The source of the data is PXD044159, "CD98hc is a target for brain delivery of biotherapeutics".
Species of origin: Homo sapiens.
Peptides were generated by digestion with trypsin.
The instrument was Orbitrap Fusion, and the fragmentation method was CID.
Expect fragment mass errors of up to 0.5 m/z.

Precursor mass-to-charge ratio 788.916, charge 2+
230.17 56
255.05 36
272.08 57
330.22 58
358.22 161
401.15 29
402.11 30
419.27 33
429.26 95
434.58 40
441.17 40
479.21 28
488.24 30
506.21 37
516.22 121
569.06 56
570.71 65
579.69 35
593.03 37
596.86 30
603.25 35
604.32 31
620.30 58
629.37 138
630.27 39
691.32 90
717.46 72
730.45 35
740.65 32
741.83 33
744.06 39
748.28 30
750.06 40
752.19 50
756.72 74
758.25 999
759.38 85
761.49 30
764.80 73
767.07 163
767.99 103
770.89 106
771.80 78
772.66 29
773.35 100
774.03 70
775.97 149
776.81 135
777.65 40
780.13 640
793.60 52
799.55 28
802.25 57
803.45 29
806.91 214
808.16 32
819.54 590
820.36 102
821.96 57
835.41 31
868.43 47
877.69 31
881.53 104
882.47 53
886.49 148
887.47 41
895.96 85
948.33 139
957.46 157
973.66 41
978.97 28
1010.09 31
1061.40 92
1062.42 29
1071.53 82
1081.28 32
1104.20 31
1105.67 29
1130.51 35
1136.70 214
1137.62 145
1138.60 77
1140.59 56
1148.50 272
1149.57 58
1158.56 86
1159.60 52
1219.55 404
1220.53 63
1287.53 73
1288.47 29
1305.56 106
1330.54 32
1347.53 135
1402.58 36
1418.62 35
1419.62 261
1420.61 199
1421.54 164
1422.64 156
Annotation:
758.25 b5
780.13 precursor-H2O++
819.54 y7
1219.55 y11
1148.50 y10
358.22 b1
957.46 b7
886.49 b6
948.33 y8
629.37 b4
516.22 b3
1305.56 b10
820.36 y7 isotope
429.26 b2
1061.40 y9
691.32 y6
1158.56 b9
759.38 b5 isotope
1071.53 b8
1287.53 b10-H2O
1220.53 y11 isotope
620.30 y5
330.22 a1
1149.57 y10 isotope
272.08 y2
1140.59 b9-H2O
1159.60 b9 isotope
868.43 b6-H2O
887.47 b6 isotope
630.27 b4 isotope
506.21 y4
1402.58 b11
255.05 y2-NH3
730.45 a5
603.25 y5-NH3
419.27 y3
402.11 y3-NH3
1062.42 y9 isotope
1288.47 b10-H2O isotope
Assignment: (tmt)-QASLEQANSFPR (0.99)
Formula: C65[13C]4H110N19[15N]O22
Explained intensity: 55%
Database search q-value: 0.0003
Protein: Myc target protein 1 (MYCT1, Q8N699)
Position in protein: 147-158
Precursor neutral mass: 1575.817 Da
Stretches of unproven order: none